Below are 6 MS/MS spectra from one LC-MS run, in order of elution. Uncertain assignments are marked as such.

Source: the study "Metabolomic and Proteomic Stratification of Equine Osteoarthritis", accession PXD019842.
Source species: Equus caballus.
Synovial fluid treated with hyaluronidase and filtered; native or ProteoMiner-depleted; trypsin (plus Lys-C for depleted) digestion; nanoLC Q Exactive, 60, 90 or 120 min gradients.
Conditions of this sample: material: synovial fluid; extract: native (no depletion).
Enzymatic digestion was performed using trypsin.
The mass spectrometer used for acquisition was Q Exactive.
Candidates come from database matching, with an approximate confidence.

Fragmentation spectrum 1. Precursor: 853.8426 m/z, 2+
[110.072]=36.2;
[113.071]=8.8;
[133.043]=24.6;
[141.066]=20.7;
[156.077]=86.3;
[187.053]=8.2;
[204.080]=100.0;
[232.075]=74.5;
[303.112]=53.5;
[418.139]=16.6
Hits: {"C(cam)AADESAENC(cam)DKSLH": "fairly confident"}
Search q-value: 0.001 | Protein: Albumin (ALB, P35747) | Precursor neutral mass: 1705.671 Da | Residues whose order the peaks leave open: C1-A2, E5-L14
Annotated peaks:
H immonium: 110.072
a1: 133.043
y1: 156.077
a2: 204.080
b2: 232.075
b3: 303.112
b4: 418.139

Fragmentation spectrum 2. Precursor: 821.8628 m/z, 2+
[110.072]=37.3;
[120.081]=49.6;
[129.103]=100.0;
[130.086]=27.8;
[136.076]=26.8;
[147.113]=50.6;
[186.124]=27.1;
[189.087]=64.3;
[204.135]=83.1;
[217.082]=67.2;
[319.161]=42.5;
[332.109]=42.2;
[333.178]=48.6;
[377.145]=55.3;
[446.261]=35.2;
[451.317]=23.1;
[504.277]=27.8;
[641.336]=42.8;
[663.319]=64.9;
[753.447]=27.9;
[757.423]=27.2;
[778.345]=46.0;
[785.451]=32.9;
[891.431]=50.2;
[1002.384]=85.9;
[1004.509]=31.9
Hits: {"SEDC(cam)FILDHGKDGK plus a sodium ion in place of a proton (+21.982 Da), site not determined": "fairly confident"}
Precursor neutral mass: 1641.711 Da
Annotated peaks:
H immonium: 110.072
F immonium: 120.081
y1-H2O: 129.103
y1-NH3: 130.086
y1: 147.113
y2-H2O: 186.124
a2: 189.087
y2: 204.135
b2: 217.082
y3: 319.161
b3: 332.109
y5: 504.277
y6: 641.336
y7: 778.345
y8: 891.431
b8: 1002.384
y9: 1004.509

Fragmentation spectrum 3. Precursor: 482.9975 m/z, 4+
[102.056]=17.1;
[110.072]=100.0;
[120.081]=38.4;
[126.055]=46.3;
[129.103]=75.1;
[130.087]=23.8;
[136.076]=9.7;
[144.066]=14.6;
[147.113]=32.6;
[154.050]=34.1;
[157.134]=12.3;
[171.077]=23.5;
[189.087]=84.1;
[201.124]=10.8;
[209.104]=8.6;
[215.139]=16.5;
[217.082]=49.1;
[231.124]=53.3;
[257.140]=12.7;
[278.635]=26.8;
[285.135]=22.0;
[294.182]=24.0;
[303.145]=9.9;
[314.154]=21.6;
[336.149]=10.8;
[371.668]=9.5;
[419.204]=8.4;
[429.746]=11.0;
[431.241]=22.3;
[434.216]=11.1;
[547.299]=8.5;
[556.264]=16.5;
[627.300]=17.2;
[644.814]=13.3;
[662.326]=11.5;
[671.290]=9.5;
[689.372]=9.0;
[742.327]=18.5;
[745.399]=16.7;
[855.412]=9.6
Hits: {"SEIAHRFN(deam)DLGEKHFK": "leaning"}
Precursor neutral mass: 1927.961 Da
Annotated peaks:
E immonium: 102.056
H immonium: 110.072
F immonium: 120.081
y1-H2O: 129.103
y1-NH3: 130.087
y1: 147.113
a2: 189.087
int AH: 209.104
b2: 217.082
int HF-CO: 257.140
int HF: 285.135
y2: 294.182
int RFN(deam): 419.204
y7++: 429.746
y3: 431.241
int HRFN(deam): 556.264
y6: 745.399

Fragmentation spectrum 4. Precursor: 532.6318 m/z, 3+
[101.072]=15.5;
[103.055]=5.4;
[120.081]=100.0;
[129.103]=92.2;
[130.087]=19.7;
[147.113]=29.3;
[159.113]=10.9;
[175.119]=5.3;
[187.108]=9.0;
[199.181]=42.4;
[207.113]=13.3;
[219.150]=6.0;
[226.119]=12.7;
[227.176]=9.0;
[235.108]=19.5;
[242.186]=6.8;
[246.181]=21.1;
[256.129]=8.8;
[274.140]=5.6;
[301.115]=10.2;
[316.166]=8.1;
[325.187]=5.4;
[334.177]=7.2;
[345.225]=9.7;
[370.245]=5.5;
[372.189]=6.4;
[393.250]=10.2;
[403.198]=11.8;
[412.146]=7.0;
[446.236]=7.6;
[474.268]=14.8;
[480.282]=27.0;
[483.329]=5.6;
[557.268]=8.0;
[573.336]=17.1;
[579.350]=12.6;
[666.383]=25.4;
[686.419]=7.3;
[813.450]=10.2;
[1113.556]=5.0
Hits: {"LLKQN(deam)GQFSVSFVK": "fairly confident", "LLKQNGQ(deam)FSVSFVK": "doubtful"}
Positional isomers that this scan does not fully resolve.
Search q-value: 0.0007 | Protein: Alpha-2-HS-glycoprotein (AHSG, A0A5F5Q0V8) | Precursor neutral mass: 1594.874 Da | Residues whose order the peaks leave open: K3-Q4, N5-Q7
Annotated peaks for the first candidate:
Q immonium: 101.072
F immonium: 120.081
y1-H2O: 129.103
y1-NH3: 130.087
y1: 147.113
int SV-CO: 159.113
int SV: 187.108
a2: 199.181
int FS-CO: 207.113
b2: 227.176
int FS: 235.108
int LK: 242.186
y2: 246.181
int SVS-H2O: 256.129
int SVS: 274.140
int QN(deam)G: 301.115
int FSV-H2O: 316.166
int FSV: 334.177
int LKQ: 370.245
int KQN(deam): 372.189
y3: 393.250
y4: 480.282
b4: 483.329
y5: 579.350
y6: 666.383
y7: 813.450
y10: 1113.556

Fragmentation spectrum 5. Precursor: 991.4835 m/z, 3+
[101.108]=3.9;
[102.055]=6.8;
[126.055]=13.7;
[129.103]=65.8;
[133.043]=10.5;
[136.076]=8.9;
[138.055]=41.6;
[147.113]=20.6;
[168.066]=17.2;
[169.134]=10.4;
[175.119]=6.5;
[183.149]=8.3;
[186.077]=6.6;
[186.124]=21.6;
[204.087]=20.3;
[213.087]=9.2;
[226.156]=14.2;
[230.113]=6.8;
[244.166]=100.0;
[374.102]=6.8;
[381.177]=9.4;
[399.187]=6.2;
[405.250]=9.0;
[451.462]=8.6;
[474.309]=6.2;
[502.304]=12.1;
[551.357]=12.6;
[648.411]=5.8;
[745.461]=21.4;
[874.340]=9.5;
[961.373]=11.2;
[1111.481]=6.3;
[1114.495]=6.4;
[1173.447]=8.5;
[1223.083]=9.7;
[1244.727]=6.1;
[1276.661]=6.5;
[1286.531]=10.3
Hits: {"C(pyrocam)TEEGKWSPDLPVC(cam)SPIKC(cam)PPPPIPK": "tentative"}
Precursor neutral mass: 2971.429 Da
Annotated peaks:
K immonium: 101.108
E immonium: 102.055
y1-H2O: 129.103
C(cam) immonium: 133.043
y1: 147.113
y2-H2O: 226.156
y2: 244.166
b3: 374.102
int PPPI: 405.250
int PPPPI: 502.304
y5: 551.357
y6: 648.411
y7: 745.461
b7: 874.340
b8: 961.373
b19++: 1114.495
b10: 1173.447
b11: 1286.531

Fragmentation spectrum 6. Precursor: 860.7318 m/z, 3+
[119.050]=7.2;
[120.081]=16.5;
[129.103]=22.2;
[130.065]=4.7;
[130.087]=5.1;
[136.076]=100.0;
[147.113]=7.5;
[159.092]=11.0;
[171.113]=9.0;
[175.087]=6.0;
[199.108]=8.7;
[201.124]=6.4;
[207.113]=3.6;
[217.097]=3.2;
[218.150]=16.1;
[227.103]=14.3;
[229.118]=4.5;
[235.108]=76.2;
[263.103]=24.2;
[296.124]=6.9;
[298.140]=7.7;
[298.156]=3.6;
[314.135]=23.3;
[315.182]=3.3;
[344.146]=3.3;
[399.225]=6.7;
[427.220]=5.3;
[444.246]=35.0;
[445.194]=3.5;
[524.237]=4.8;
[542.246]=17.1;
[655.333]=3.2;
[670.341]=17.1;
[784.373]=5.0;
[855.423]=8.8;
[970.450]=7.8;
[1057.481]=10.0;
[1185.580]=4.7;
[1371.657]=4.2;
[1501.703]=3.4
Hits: {"DFYPTDIDIEWKSN(deam)GQPEPEAK": "fairly confident"}
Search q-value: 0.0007 | Protein: Immunoglobulin heavy constant mu (IGHM, A0A5F5PLA4) | Precursor neutral mass: 2579.174 Da | Residues whose order the peaks leave open: D1-F2, Y3-E10, G15-Q16, P17-E18, P19-E20
Annotated peaks:
F immonium: 120.081
y1-H2O: 129.103
y1-NH3: 130.087
Y immonium: 136.076
y1: 147.113
W immonium: 159.092
int PT-CO: 171.113
int PT: 199.108
y2-NH3: 201.124
y2: 218.150
int PE: 227.103
int DI: 229.118
a2: 235.108
b2: 263.103
int PTD-H2O: 296.124
int PEA: 298.140
int PTD: 314.135
int WK: 315.182
int DID: 344.146
y4-NH3: 427.220
y4: 444.246
int TDID: 445.194
int PEPEA: 524.237
int PTDID: 542.246
int PTDIDI: 655.333
y6: 670.341
y8: 855.423
y9: 970.450
y10: 1057.481
y11: 1185.580
y12: 1371.657